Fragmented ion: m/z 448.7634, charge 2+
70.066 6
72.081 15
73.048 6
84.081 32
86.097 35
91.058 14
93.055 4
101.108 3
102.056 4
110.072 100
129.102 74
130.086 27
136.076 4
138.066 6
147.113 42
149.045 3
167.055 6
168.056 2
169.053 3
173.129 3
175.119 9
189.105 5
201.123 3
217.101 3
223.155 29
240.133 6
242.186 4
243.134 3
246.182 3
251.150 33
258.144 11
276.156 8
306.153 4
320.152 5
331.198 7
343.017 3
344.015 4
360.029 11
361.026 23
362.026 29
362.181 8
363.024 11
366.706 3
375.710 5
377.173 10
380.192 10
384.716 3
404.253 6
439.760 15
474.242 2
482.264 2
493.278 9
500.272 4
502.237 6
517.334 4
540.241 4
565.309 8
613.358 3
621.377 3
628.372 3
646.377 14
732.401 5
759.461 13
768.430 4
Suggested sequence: HLELKEK
Confidence: confident, 99%
Modified residues: none
Calculated monoisotopic mass: 895.5127 Da
Error: -0.5 ppm
Bond coverage: 6 of 6
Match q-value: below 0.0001
Protein: N-alpha-acetyltransferase 10 (NAA10, P41227)
Position in protein: 161-167
Measured neutral mass: 895.512 Da
Order not shown by the fragments: none
Peak annotations: 84.081 K-NH3 immonium, 86.097 L/I immonium, 101.108 K immonium, 102.056 E immonium, 110.072 H immonium, 129.102 y1-H2O, 130.086 y1-NH3, 147.113 y1, 223.155 a2, 242.186 int LK, 243.134 int LE, 251.150 b2, 258.144 y2-H2O, 276.156 y2, 362.181 b3-H2O, 366.706 b6-H2O++, 375.710 b6++, 380.192 b3, 404.253 y3, 439.760 p-H2O++, 493.278 b4, 500.272 int ELKE, 517.334 y4, 621.377 b5, 628.372 y5-H2O, 646.377 y5, 732.401 b6-H2O, 759.461 y6

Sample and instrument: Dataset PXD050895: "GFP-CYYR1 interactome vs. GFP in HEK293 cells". The sample was prepared from Homo sapiens. GFP-Trap pull-down from transfected HEK293 lysates, on-bead trypsin/LysC digestion, C18 StageTip desalting; nanoLC (50 cm C18, 91 min gradient) on Q Exactive HF-X, data-dependent top-20 HCD, label-free quantification. Sample conditions: strain: HEK293; material: cell lysate; extract: GFP-Trap affinity pull-down. For digestion, trypsin was used. Peptides were fragmented with HCD and the spectra were recorded on Q Exactive HF-X.